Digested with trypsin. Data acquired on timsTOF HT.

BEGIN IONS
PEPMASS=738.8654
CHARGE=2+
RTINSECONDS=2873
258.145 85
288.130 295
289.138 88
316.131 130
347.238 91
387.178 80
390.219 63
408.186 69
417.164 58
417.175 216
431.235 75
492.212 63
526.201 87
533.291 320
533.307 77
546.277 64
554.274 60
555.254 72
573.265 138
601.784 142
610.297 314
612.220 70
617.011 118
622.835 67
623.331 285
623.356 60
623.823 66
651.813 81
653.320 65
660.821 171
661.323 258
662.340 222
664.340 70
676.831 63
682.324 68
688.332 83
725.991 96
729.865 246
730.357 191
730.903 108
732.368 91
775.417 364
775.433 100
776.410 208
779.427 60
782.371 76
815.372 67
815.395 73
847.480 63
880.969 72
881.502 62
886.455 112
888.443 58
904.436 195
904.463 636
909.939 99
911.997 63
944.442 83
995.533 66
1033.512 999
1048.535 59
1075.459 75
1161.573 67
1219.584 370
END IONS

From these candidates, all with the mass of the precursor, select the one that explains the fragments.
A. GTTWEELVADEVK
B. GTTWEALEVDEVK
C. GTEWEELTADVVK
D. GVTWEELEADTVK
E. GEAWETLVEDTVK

D

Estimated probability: 0.99
Annotated peaks: 258.15 b3 | 316.13 internal-WE | 417.16 internal-EADT | 417.18 internal-TWE | 533.29 y5 | 555.25 b5-H2O | 573.27 b5 | 601.78 y10-NH3(2+) | 610.30 y10(2+) | 651.81 y11-H2O(2+) | 660.82 y11(2+) | 661.32 y11(2+) iso1 | 662.34 y6 | 729.87 parent-H2O(2+) | 730.36 parent-NH3(2+) | 775.42 y7 | 815.40 b7 | 886.46 y8-H2O | 904.46 y8 | 944.44 b8 | 1033.51 y9 | 1219.58 y10